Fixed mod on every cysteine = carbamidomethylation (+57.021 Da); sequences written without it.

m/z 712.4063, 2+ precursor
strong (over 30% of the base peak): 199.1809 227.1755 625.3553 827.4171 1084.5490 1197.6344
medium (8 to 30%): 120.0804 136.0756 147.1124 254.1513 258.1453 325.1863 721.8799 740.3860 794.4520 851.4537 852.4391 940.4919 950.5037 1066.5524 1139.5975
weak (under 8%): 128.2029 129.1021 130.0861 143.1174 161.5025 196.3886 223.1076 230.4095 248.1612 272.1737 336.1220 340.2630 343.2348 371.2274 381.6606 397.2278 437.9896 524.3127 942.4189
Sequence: ILLGSISN(deam)TYLTK [0.99]
Modified residues: deamidation on N8; Chemical formula: C65H110N14O21; Calculated monoisotopic mass: 1422.7970 Da; Backbone bonds with an ion: 9 of 12; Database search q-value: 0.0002; Measured neutral mass: 1422.798 Da; Order taken from the database: G4-S5, Y10-L11
Labelled peaks: y1-H2O = 129.10; y1-NH3 = 130.09; Y immonium = 136.08; y1 = 147.11; a2 = 199.18; b2 = 227.18; y2 = 248.16; int LGS = 258.15; b3 = 340.26; y3-H2O = 343.23; int LLGS = 371.23; y4 = 524.31; y5 = 625.36; y6 = 740.39; y7 = 827.42; y8 = 940.49; y10-H2O = 1066.55; y10 = 1084.55; y11 = 1197.63

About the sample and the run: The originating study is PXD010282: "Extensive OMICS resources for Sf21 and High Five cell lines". Species in the dataset: Spodoptera frugiperda and Trichoplusia ni. Sample conditions: strain: High Five; material: cells; extract: tryptic peptides, high pH reversed-phase prefractionated; method: MaxQuant Andromeda peak list, HCD FTMS. The protease here was trypsin. Fragment peaks have been charge-reduced to 1+ wherever their charge could be determined.